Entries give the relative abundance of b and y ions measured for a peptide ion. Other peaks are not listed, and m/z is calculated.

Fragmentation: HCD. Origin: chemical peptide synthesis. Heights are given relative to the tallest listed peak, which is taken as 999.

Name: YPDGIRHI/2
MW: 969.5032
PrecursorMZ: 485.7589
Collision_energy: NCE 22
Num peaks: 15
132.10 40 y1
261.12 80 b2
269.16 20 y2
298.19 20 y5++
355.70 120 y6++
376.15 90 b3
404.23 999 y7++
420.21 100 b7++
425.26 30 y3
538.35 20 y4
595.37 120 y5
702.36 30 b6
710.39 260 y6
807.45 100 y7
839.42 20 b7

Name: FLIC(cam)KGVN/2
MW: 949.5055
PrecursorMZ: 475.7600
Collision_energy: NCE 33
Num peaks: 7
261.16 769 b2
345.68 40 y6++
374.24 20 b3
417.25 320 y4
577.28 769 y5
690.36 999 y6
803.44 210 y7

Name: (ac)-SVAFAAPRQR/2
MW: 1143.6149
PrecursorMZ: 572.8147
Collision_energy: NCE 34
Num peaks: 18
175.12 559 y1
229.12 490 b2
300.16 999 b3
303.18 110 y2
314.19 100 y5++
349.71 120 y6++
423.24 180 y7++
447.22 310 b4
458.76 340 y8++
508.29 150 y9++
518.26 160 b5
556.33 220 y4
627.37 170 y5
698.41 260 y6
842.45 70 b8
845.47 230 y7
916.51 170 y8
970.51 110 b9

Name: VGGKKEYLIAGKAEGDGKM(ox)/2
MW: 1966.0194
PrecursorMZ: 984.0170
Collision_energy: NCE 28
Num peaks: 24
342.21 67 b4
351.17 333 y3
470.31 133 b5
523.22 133 y5
599.35 200 b6
723.30 133 y7
762.41 133 b7
808.94 133 b16++
813.41 133 y15++
875.50 266 b8
901.49 999 b18++
905.97 133 y17++
908.41 266 y9
934.48 67 y18++
979.45 400 y10
988.58 400 b9
1059.62 266 b10
1092.54 200 y11
1205.62 133 y12
1244.74 133 b12
1368.68 133 y13
1444.82 133 b14
1497.73 133 y14
1616.86 133 b16

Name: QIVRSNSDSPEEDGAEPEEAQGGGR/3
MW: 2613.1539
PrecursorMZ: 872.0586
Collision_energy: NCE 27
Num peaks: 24
242.15 40 b2
346.18 80 y4
450.71 490 y9++
474.24 60 y5
545.28 70 y6
607.29 30 b11++
674.32 100 y7
729.33 60 b13++
757.84 90 b14++
793.36 60 b15++
803.36 70 y8
814.35 40 y16++
857.86 80 y17++
900.42 999 y9
987.49 230 b9
1029.46 180 y10
1100.50 50 y11
1157.52 90 y12
1213.58 50 b11
1272.55 50 y13
1342.62 50 b12
1457.65 40 b13
1585.71 30 b15
1714.75 90 b16

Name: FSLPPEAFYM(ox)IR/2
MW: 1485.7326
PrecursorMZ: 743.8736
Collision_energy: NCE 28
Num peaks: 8
235.11 20 b2
521.75 60 y8++
570.28 999 y9++
626.82 30 y10++
745.37 20 y5
816.41 20 y6
1042.50 90 y8
1139.56 110 y9

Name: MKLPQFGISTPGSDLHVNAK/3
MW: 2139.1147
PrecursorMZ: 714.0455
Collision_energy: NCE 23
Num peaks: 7
260.14 300 b2
373.23 400 b3
519.27 899 y10++
884.45 999 y17++
941.00 300 y18++
1037.54 400 y10
1103.59 200 b10